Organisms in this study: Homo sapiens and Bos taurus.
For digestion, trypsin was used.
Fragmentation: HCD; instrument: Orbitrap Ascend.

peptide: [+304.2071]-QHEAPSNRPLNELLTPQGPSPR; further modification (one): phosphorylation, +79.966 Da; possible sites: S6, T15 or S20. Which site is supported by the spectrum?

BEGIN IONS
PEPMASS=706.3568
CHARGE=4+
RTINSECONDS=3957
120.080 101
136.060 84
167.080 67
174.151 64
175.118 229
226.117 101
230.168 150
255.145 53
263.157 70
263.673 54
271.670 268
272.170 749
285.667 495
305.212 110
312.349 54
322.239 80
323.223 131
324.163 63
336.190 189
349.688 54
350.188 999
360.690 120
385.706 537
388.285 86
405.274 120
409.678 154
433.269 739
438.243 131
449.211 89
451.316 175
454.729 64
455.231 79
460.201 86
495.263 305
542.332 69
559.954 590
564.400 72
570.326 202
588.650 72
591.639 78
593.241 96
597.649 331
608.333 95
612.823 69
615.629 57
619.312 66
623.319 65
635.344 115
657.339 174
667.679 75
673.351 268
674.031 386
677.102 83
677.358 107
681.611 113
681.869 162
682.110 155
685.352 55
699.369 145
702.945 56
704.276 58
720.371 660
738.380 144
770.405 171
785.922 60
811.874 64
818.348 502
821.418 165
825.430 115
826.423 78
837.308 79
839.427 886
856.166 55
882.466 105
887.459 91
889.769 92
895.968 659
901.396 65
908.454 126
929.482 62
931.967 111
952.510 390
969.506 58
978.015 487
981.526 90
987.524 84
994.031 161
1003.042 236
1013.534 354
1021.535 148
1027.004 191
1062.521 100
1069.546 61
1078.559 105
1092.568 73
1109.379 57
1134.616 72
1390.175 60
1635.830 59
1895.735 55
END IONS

Modification at S20 explains y7++ at 409.678, y7+ at 818.348 and b15++ at 1003.042; modification at T15 does not. b12+++ at 559.954, y7+ at 818.348 and b13++ at 895.968 can be matched with the modification on S20, but not with it on S6. With the modification at S20, the peptide reads [+304.2071]-QHEAPSNRPLNELLTPQGPS[+79.9663]PR.

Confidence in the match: 99%
Fragment assignments: {"175.118": "y1+", "226.117": "internal-PQ", "255.145": "y2-NH3+", "272.170": "y2+", "285.667": "b2++", "305.212": "whole tag", "350.188": "b3++", "360.690": "y7-H3PO4++", "385.706": "b4++", "405.274": "a1+", "409.678": "y7++", "433.269": "b1+", "438.243": "y4-H3PO4+", "455.231": "internal-PSNR", "460.201": "y8++", "495.263": "y5-H3PO4+", "542.332": "a2+", "559.954": "b12+++", "570.326": "b2+", "593.241": "y5+", "597.649": "b13+++", "612.823": "b8++", "623.319": "y6-H3PO4+", "635.344": "b14+++", "681.869": "prec-H3PO4++++", "699.369": "b3+", "704.276": "y6-NH3+", "720.371": "y7-H3PO4+", "770.405": "b4+", "818.348": "y7+", "821.418": "y8-H3PO4+", "839.427": "b12++", "887.459": "b13-NH3++", "895.968": "b13++", "952.510": "b14++", "978.015": "y18-H3PO4++", "994.031": "b15-H2O++", "1003.042": "b15++", "1013.534": "y19-H3PO4++", "1027.004": "y18++", "1062.521": "y19++"}